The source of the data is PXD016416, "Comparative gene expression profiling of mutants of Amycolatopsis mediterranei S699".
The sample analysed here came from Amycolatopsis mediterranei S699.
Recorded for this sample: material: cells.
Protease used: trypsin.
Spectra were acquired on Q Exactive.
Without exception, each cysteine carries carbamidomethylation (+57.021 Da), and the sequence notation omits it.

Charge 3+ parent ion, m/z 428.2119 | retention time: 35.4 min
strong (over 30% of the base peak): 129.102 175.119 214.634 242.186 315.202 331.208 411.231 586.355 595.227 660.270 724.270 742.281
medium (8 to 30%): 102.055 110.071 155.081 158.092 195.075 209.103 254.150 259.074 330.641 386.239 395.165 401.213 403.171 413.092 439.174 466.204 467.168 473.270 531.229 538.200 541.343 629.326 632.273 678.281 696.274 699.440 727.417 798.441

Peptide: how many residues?
Length: 12 residues.

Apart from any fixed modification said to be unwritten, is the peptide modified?
Yes - oxidation on M2.

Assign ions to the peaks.
175.119 y1+ +R; 331.208 y3+ +GV; 214.634 y4++ +P; 541.343 y5+ +L; 798.441 y8+ +AGE; 742.281 b7+; 158.092 y1-NH3+; 411.231 y4-NH3+; 259.074 b2-H2O+; 467.168 b4-H2O+; 595.227 b6-H2O+; 678.281 b7-CH4SO+; 724.270 b7-H2O+; 102.055 a1+; 155.081 int PG; 209.103 int AH; 254.150 int PGV; 395.165 int HAGE; 110.071 imm. H

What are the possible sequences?
EM[Oxidation]AHAGELPGVR (prob. 99%)

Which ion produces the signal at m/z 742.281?
Peak m/z 742.281 -> b7+: the first 7 residues (EMAHAGE), charge 1+.